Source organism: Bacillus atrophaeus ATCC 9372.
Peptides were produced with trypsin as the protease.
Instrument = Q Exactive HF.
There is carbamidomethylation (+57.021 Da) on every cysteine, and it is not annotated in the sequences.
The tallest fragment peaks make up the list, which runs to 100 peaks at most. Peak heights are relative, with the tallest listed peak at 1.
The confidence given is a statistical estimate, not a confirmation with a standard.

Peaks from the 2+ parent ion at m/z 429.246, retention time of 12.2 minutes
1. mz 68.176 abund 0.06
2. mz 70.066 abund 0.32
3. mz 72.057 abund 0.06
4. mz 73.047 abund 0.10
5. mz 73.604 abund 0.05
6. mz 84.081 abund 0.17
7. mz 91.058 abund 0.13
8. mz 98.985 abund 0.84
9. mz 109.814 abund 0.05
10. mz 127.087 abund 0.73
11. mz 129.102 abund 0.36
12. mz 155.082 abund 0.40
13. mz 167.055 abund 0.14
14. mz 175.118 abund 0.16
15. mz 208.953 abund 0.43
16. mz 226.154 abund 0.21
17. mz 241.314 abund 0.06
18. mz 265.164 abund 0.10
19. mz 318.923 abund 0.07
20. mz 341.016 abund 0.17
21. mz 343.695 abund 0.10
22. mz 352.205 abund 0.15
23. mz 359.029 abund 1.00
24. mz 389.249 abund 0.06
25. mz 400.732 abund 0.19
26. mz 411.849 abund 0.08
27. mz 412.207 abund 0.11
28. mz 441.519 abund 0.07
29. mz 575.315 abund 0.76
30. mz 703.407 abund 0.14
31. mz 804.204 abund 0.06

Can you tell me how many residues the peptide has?
8 residues.

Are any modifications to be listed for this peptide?
No reportable modification.

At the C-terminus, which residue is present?
The residue is arginine (R).

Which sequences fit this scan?
GPKGELTR
Reliability: very strong

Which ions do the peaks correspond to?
[(175.118, "y1 +R"), (389.249, "y3 +LT"), (575.315, "y5 +GE"), (703.407, "y6 +K"), (352.205, "y6^2"), (400.732, "y7^2 +P"), (155.082, "b2 +GP"), (343.695, "y6-NH3^2"), (265.164, "b3-H2O"), (127.087, "a2"), (226.154, "PK internal"), (70.066, "Imm-P"), (84.081, "Imm-K-NH3")]

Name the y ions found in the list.
y1, y3, y5, y6 and y7.

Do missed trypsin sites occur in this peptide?
1, C-terminal to K3.

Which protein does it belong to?
Large ribosomal subunit protein uL6 (rplF, A0ABM5M3Q7), residues 29 to 36.